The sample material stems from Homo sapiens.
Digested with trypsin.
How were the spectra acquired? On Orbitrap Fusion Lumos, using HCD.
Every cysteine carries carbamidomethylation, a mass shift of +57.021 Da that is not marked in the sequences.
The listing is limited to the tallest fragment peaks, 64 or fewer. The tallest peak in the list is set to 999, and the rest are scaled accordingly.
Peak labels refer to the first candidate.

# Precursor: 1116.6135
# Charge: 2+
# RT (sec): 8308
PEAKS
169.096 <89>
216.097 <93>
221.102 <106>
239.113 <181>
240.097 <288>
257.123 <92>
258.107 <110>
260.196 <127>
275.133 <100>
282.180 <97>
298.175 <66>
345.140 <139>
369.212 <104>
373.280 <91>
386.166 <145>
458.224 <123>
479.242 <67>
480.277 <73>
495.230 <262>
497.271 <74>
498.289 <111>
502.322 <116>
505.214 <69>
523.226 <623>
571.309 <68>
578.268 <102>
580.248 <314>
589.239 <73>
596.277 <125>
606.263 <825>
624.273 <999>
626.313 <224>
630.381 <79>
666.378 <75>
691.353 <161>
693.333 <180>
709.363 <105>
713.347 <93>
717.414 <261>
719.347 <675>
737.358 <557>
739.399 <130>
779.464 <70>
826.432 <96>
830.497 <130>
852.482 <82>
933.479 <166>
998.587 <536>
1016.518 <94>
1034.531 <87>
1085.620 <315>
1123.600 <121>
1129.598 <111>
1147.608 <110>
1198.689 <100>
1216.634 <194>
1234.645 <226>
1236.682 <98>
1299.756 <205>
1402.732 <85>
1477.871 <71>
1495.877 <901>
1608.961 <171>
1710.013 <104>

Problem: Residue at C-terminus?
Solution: K, lysine.

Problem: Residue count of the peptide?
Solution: Length: 20 residues.

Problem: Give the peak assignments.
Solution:
- 260.20: y2 +LK
- 373.28: y3 +L
- 502.32: y4 +E
- 630.38: y5 +Q
- 717.41: y6 +S
- 830.50: y7 +L
- 998.59: y9 +PA
- 1085.62: y10 +S
- 1198.69: y11 +L
- 1299.76: y12 +T
- 1495.88: y14 +PV
- 1608.96: y15 +L
- 1710.01: y16 +T
- 258.11: b2 +[Acetyl]-SQ
- 386.17: b3 +Q
- 523.23: b4 +H
- 624.27: b5 +T
- 737.36: b6 +L
- 933.48: b8 +PV
- 1034.53: b9 +T
- 1147.61: b10 +L
- 1234.65: b11 +S
- 1402.73: b13 +PA
- 1477.87: y14-H2O
- 240.10: b2-H2O
- 505.21: b4-H2O
- 606.26: b5-H2O
- 719.35: b6-H2O
- 1016.52: b9-H2O
- 1129.60: b10-H2O
- 1216.63: b11-H2O
- 495.23: a4
- 596.28: a5
- 709.36: a6
- 169.10: internal-PA
- 216.10: internal-SQ
- 221.10: internal-HT-H2O
- 239.11: internal-HT
- 257.12: internal-QQ
- 282.18: internal-PAL
- 298.18: internal-PVT
- 345.14: internal-SQE
- 369.21: internal-LSPA
- 458.22: internal-LSQE
- 497.27: internal-PALSQ
- 498.29: internal-PVTLS
- 626.31: internal-PALSQE

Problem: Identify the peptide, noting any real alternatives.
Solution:
* [Acetyl]-SQQHTLPVTLSPALSQELLK [99%]

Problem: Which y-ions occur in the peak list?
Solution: y2, y3, y4, y5, y6, y7, y9, y10, y11, y12, y14, y15 and y16.

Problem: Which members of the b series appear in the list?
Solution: b2, b3, b4, b5, b6, b8, b9, b10, b11 and b13.